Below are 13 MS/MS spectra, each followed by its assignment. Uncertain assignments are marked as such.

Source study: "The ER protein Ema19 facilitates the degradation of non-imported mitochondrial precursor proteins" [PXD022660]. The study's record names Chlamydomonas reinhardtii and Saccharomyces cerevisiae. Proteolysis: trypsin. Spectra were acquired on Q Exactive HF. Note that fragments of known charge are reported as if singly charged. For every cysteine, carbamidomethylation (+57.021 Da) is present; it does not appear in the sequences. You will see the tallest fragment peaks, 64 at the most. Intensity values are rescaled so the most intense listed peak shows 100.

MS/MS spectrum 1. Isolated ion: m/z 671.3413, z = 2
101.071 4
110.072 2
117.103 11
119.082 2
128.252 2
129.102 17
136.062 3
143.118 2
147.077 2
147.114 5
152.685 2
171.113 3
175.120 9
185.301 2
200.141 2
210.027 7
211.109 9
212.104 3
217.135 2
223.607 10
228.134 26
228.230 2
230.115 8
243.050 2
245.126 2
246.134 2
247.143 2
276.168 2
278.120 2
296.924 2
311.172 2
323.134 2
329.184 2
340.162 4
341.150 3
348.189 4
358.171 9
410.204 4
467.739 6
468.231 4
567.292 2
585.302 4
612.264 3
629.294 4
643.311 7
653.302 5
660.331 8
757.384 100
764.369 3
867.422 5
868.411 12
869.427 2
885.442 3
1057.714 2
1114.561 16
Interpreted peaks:
y1	147.114
y3	348.189
y6	660.331
y7	757.384
y8	885.442
y10	1114.561
b2	228.134
b3	329.184
b5	585.302
y1-H2O	129.102
y6-NH3	643.311
y8-H2O	867.422
y8-NH3	868.411
b2-NH3	211.109
b3-H2O	311.172
b5-H2O	567.292
a2	200.141
internal-QT-H2O	212.104
internal-QT	230.115
internal-QTQ-H2O	340.162
internal-QTQ	358.171
internal-QPPS	410.204
immonium Q	101.071
What it could be:
1. VQTQQPPSQSNK (firm)
Modified residues: none
Mass error: -0.3 ppm
Protein's organism: Saccharomyces cerevisiae
Measured neutral mass: 1340.668 Da
Residues the ladder does not order: V1-Q2, P7-Q9, S10-N11

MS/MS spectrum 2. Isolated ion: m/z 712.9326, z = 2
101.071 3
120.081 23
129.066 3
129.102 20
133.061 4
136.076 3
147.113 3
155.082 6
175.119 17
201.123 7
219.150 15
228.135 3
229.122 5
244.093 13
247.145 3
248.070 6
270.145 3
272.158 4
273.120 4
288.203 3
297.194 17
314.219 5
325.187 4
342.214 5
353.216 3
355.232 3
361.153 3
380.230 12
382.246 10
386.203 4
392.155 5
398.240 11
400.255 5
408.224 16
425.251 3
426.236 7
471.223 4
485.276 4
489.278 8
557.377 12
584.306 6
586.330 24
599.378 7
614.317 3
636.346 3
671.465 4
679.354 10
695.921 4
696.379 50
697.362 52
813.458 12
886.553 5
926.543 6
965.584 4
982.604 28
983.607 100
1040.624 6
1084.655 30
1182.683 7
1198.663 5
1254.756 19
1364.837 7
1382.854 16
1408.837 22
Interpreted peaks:
y1	147.113
y10	1084.655
b2	228.135
b8	926.543
y1-H2O	129.102
immonium Q	101.071
What it could be:
1. NILRLQSTAAIPK (good)
Modified residues: none
Mass error: -0.3 ppm
Protein's organism: Saccharomyces cerevisiae
Measured neutral mass: 1423.851 Da
Residues the ladder does not order: N1-I2, R4-T8, A9-P12

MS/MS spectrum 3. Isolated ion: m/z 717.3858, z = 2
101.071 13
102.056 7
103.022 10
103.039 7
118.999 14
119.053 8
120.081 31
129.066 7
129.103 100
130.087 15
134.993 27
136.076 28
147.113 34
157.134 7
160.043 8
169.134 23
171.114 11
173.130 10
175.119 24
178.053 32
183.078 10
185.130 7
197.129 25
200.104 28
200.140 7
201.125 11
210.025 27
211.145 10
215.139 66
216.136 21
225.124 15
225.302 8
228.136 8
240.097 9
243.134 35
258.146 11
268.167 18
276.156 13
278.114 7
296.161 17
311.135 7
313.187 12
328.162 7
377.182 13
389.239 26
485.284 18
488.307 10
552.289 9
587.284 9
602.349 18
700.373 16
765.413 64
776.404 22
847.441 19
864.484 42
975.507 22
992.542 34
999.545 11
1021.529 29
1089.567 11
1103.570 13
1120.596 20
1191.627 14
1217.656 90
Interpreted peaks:
y1	147.113
y2	276.156
y3	389.239
y4	488.307
y5	602.349
y6	765.413
y7	864.484
y8	992.542
y9	1120.596
y10	1191.627
b2	243.134
y1-H2O	129.103
y1-NH3	130.087
y2-H2O	258.146
y8-NH3	975.507
y9-NH3	1103.570
y9-NH3^2	552.289
b2-H2O	225.124
b3-H2O	296.161
a1	102.056
a2	215.139
internal-LA-CO	157.134
internal-LA	185.130
internal-AQ	200.104
internal-QV-CO	200.140
internal-QV	228.136
internal-YN	278.114
internal-LAQ	313.187
internal-AQQ	328.162
internal-VYN	377.182
immonium Q	101.071
immonium Y	136.076
What it could be:
1. ELAQQVYNVLEK (firm)
Modified residues: none
Mass error: +0.6 ppm
Protein's organism: Saccharomyces cerevisiae
Measured neutral mass: 1432.757 Da
Residues the ladder does not order: E1-L2

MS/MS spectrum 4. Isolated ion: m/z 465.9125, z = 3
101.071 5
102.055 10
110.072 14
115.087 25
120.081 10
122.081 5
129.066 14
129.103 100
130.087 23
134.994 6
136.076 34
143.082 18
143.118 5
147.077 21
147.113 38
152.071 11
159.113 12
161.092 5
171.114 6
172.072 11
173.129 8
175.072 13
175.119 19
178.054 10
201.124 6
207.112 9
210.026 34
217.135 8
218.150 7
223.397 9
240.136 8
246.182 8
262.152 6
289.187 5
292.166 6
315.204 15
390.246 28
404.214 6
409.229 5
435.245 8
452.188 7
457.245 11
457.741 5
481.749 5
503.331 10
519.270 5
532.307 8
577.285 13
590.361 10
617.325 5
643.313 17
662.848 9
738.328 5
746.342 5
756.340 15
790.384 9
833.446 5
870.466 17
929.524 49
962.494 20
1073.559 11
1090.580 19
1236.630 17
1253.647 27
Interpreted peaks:
y1	147.113
y3	390.246
y4	503.331
y5	590.361
y7	833.446
y8	962.494
y8^2	481.749
y9	1090.580
y10	1253.647
y11^2	662.848
b2	143.082
y1-H2O	129.103
y1-NH3	130.087
y9-NH3	1073.559
y10-NH3	1236.630
a2	115.087
immonium E	102.055
immonium Y	136.076
What it could be:
1. AAYKEENSISRK (firm)
Modified residues: none
Mass error: +0.2 ppm
Protein's organism: Saccharomyces cerevisiae
Measured neutral mass: 1394.716 Da
Residues the ladder does not order: E6-N7, S10-R11

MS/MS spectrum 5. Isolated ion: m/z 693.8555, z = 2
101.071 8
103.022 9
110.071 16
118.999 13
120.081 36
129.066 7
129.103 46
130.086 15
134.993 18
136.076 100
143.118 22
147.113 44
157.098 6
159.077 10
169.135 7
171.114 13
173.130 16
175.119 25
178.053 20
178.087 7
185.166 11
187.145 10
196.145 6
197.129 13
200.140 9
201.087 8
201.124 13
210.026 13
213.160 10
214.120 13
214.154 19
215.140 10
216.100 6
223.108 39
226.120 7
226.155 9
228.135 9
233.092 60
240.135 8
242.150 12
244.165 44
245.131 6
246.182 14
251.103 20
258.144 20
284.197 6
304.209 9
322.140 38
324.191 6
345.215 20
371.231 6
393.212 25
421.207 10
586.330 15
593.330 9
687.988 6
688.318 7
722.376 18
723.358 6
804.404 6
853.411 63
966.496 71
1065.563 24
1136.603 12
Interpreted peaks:
y1	147.113
y2	244.165
y3	345.215
y5	593.330
y6	722.376
y7	853.411
y8	966.496
y9	1065.563
y10	1136.603
b2	251.103
b3	322.140
b4	421.207
y1-H2O	129.103
y1-NH3	130.086
y2-H2O	226.155
b2-H2O	233.092
a2	223.108
a4	393.212
internal-AV-CO	143.118
internal-SA	159.077
internal-AV	171.114
internal-VL-CO	185.166
internal-VL	213.160
internal-SAV-H2O	240.135
internal-LM	245.131
internal-SAV	258.144
internal-AVL	284.197
internal-SAVL	371.231
immonium F	120.081
immonium Y	136.076
What it could be:
1. YSAVLMEFTTPK (firm)
Modified residues: none
Mass error: +4.6 ppm
Protein's organism: Saccharomyces cerevisiae
Measured neutral mass: 1385.696 Da
Residues the ladder does not order: Y1-S2, F8-T9

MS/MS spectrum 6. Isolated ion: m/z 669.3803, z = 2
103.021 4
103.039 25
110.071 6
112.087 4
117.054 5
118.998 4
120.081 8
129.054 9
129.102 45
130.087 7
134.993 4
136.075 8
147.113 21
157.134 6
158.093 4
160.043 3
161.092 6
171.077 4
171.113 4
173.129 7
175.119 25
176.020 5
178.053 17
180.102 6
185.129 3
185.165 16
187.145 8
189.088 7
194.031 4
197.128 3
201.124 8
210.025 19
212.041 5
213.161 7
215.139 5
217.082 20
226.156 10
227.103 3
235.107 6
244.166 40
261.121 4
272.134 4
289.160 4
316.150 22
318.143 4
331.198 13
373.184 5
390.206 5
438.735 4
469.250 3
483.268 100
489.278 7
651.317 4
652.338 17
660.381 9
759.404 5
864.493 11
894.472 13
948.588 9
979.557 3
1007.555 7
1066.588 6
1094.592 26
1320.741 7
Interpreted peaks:
y1	147.113
y2	244.166
y3	331.198
b4	469.250
b8	894.472
b9	1007.555
b10	1094.592
y1-H2O	129.102
y1-NH3	130.087
y2-H2O	226.156
y9-H2O	979.557
y10-H2O	1066.588
b8-H2O^2	438.735
p-H2O^2	660.381
immonium R-NH3	112.087
What it could be:
1. RPSQPLNTLSPK (good)
Modified residues: none
Mass error: -0.2 ppm
Protein's organism: Saccharomyces cerevisiae
Measured neutral mass: 1336.746 Da
Residues the ladder does not order: R1-Q4, P5-T8

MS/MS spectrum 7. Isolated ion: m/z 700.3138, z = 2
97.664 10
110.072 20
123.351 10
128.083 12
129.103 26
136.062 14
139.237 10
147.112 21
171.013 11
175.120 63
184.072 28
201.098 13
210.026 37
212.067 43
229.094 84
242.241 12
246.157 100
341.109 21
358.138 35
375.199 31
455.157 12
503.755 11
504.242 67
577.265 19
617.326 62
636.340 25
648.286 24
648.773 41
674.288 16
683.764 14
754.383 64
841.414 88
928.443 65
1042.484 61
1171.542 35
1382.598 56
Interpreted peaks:
y1	175.120
y2	246.157
y3	375.199
y4	504.242
y5	617.326
y6	754.383
y7	841.414
y8	928.443
y9	1042.484
y10	1171.542
b2	229.094
b3	358.138
y10-H2O^2	577.265
b2-NH3	212.067
b3-NH3	341.109
b4-NH3	455.157
a2	201.098
immonium H	110.072
What it could be:
1. NNENSSHLEEAR (firm)
Modified residues: none
Mass error: +0.5 ppm
Protein's organism: Saccharomyces cerevisiae
Measured neutral mass: 1398.613 Da
Residues the ladder does not order: none

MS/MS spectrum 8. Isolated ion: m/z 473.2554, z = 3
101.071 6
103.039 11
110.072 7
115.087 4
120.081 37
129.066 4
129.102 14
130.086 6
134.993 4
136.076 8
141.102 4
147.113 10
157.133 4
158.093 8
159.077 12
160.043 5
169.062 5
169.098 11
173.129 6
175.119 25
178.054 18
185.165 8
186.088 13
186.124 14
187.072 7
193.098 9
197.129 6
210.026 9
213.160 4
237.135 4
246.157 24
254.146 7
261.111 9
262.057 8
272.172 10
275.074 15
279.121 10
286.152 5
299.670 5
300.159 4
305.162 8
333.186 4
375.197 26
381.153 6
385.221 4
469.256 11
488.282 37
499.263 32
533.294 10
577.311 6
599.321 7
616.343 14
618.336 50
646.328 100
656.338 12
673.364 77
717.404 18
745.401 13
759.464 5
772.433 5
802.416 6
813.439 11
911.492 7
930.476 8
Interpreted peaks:
y1	175.119
y2	246.157
y3	375.197
y4	488.282
y5	616.343
y6	673.364
y7	772.433
b3	385.221
b5	499.263
b6	646.328
b7	745.401
b8	802.416
b9	930.476
y1-NH3	158.093
y5-NH3	599.321
y5-H2O^2	299.670
y5-NH3^2	300.159
y6-NH3	656.338
b2-NH3^2	120.081
a6	618.336
a7	717.404
internal-EG-CO	159.077
internal-EG-H2O	169.062
internal-GQ	186.088
internal-EG	187.072
immonium Q	101.071
What it could be:
1. RVEGGFVGQIEAR (firm)
Modified residues: none
Mass error: -2.1 ppm
Protein's organism: Saccharomyces cerevisiae
Measured neutral mass: 1416.744 Da
Residues the ladder does not order: R1-E3

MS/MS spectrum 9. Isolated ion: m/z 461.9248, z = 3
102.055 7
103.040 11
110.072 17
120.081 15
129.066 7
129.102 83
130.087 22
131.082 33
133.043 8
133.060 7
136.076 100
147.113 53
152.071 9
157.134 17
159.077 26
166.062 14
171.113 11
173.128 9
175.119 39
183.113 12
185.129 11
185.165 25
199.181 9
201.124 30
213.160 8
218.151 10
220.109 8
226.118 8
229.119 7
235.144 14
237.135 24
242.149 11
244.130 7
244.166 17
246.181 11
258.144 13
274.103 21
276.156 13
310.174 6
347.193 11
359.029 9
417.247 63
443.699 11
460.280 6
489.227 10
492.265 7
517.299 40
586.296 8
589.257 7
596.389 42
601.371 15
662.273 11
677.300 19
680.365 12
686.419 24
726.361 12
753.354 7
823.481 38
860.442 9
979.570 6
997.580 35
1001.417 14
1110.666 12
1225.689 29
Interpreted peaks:
y1	175.119
y5	596.389
y9	997.580
y10	1110.666
y11	1225.689
b2	159.077
b3	274.103
y9-H2O	979.570
a2	131.082
What it could be:
1. SADIGTDKPVKPR (fair)
Measured neutral mass: 1382.753 Da

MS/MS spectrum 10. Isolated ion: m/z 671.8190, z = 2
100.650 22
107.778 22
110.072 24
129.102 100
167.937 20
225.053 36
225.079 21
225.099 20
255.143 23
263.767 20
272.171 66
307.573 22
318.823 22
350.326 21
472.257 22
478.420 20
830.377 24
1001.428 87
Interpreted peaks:
y2	272.171
y10	1001.428
y2-NH3	255.143
What it could be:
1. KNVGDAEGNGEPR (tentative)
Measured neutral mass: 1341.623 Da

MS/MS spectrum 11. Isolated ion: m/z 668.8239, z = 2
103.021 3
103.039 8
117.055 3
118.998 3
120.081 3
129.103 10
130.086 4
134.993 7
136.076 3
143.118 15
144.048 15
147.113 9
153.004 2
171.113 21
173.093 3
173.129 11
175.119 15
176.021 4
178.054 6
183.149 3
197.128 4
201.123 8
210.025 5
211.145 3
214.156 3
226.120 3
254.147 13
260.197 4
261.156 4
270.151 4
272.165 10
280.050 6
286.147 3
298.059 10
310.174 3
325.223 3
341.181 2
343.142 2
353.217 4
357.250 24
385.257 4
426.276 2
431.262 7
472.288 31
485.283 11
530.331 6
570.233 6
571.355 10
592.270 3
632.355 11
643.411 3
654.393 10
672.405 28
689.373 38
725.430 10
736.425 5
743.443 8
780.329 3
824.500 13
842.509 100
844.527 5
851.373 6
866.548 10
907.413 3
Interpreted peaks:
y1	147.113
y2	260.197
y8	907.413
b3	272.165
y1-H2O	129.103
y1-NH3	130.086
b3-H2O	254.147
b4-H2O	341.181
What it could be:
1. ASLSASENDMALK (good)
Modified residues: none
Mass error: -0.6 ppm
Protein's organism: Saccharomyces cerevisiae
Measured neutral mass: 1335.633 Da
Residues the ladder does not order: A1-L3, S4-A5, S6-A11

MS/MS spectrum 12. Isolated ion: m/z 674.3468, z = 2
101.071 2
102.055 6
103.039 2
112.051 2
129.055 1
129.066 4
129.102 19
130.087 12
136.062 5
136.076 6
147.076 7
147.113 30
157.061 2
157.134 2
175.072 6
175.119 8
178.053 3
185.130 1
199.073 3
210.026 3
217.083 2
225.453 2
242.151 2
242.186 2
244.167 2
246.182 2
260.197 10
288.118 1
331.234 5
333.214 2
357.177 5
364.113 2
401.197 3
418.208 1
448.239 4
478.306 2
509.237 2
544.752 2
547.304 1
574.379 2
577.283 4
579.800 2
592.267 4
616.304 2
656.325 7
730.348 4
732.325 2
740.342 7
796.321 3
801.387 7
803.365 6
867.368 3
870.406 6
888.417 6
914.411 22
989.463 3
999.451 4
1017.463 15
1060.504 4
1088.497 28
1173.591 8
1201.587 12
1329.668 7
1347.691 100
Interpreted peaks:
y1	147.113
y2	260.197
y3	331.234
y5	547.304
b5	616.304
b6	730.348
b7	801.387
b7^2	401.197
b8	888.417
b9	1017.463
b9^2	509.237
b10	1088.497
b10^2	544.752
b11	1201.587
y1-H2O	129.102
y1-NH3	130.087
y2-H2O	242.186
b8-H2O	870.406
b9-H2O	999.451
a9	989.463
a10	1060.504
a11	1173.591
p	1347.691
internal-ASE	288.118
immonium Q	101.071
immonium E	102.055
What it could be:
1. RTTQENASEAIK (firm)
Modified residues: none
Mass error: +0.0 ppm
Protein's organism: Saccharomyces cerevisiae
Measured neutral mass: 1346.679 Da
Residues the ladder does not order: R1-E5

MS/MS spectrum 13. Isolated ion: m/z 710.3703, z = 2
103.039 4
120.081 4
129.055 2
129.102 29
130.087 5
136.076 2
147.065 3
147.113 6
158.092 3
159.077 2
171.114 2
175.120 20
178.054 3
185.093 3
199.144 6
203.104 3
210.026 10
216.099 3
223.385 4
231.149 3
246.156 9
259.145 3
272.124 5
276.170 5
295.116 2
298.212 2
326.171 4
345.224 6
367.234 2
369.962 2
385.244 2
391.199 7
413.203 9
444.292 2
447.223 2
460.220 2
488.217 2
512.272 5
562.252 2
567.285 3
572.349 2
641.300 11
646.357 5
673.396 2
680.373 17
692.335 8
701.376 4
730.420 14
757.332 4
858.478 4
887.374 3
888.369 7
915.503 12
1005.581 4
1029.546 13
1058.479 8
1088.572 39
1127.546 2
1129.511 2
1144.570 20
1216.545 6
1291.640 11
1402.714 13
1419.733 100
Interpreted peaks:
y1	175.120
y2	246.156
y3	345.224
y4	444.292
y5	572.349
y6	673.396
y7	730.420
y8	858.478
y9	915.503
y10	1029.546
y11	1144.570
y12	1291.640
b2	276.170
b3	391.199
b5	562.252
y1-NH3	158.092
y11-NH3	1127.546
b2-NH3	259.145
b4-NH3	488.217
b10-NH3	1058.479
p-H2O^2	701.376
p	1419.733
immonium F	120.081
What it could be:
1. KFDNGQGTQVVAR (firm)
Modified residues: none
Mass error: -0.4 ppm
Protein's organism: Saccharomyces cerevisiae
Measured neutral mass: 1418.726 Da
Residues the ladder does not order: none